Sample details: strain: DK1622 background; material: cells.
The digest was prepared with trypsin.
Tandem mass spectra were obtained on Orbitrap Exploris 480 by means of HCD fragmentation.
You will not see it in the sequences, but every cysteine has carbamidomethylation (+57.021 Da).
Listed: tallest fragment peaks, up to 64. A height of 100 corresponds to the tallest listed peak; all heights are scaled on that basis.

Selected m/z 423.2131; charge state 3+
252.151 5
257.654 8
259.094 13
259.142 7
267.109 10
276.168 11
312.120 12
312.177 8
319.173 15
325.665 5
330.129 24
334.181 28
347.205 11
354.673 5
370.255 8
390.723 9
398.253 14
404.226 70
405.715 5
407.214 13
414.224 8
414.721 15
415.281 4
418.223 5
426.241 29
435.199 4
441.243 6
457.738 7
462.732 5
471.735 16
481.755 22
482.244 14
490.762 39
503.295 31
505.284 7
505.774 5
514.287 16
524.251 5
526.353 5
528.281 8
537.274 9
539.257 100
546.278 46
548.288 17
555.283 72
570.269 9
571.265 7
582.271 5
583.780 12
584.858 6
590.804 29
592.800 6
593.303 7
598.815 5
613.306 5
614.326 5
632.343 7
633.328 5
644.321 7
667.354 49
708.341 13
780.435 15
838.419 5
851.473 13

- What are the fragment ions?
  319.173 is y3 +SGR, 539.257 is y5 +GY, 667.354 is y6 +K, 334.181 is y6++, 780.435 is y7 +L, 390.723 is y7++, 851.473 is y8 +A, 426.241 is y8++, 490.762 is y9++ +E, 555.283 is y10++ +E, 590.804 is y11++ +A, 325.665 is y6-NH3++, 481.755 is y9-H2O++, 546.278 is y10-H2O++, 259.094 is EE internal, 312.120 is AEE-H2O internal, 330.129 is AEE internal

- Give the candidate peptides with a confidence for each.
  SAEEALKGYSGR, very high
Probable second peptide in the scan: RQLKDGDELEVGATR, 4+, precursor 422.47. Ions: 276.168 is y2, 347.205 is y3, 398.253 is b3, 404.226 is y4, 503.295 is y5